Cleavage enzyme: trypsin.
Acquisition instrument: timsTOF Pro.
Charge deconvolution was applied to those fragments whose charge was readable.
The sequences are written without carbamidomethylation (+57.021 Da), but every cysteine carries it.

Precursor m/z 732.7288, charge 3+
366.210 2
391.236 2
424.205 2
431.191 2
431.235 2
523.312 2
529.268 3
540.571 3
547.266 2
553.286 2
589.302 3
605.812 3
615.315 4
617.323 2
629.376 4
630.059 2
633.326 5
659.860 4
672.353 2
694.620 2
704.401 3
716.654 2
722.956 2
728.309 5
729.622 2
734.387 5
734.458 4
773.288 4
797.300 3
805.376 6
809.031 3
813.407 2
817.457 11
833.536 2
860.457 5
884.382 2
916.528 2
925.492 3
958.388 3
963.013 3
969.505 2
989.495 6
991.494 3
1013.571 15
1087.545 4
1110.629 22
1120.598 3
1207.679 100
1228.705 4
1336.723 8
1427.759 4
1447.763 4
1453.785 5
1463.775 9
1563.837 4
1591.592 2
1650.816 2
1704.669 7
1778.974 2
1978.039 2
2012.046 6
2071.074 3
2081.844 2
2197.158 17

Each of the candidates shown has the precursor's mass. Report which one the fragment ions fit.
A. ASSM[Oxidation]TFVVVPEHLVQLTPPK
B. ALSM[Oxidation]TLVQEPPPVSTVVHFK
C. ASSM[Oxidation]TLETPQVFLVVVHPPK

Select B (ALSM[Oxidation]TLVQEPPPVSTVVHFK). Matched b and y ion counts: 0 for A, 14 for B and 0 for C.

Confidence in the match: 99%
Peak labels:
1207.679: y11
1110.629: y10
1013.571: y9
817.457: y7
1336.723: y12
989.495: b9
2012.046: y18
860.457: b8
633.326: b6
1563.837: y14
615.315: b6-H2O
659.860: y12-H2O++
629.376: y5
1447.763: y13-NH3
925.492: b9-CH4SO
963.013: y17++
431.235: y3
916.528: y8
391.236: int(PPPV)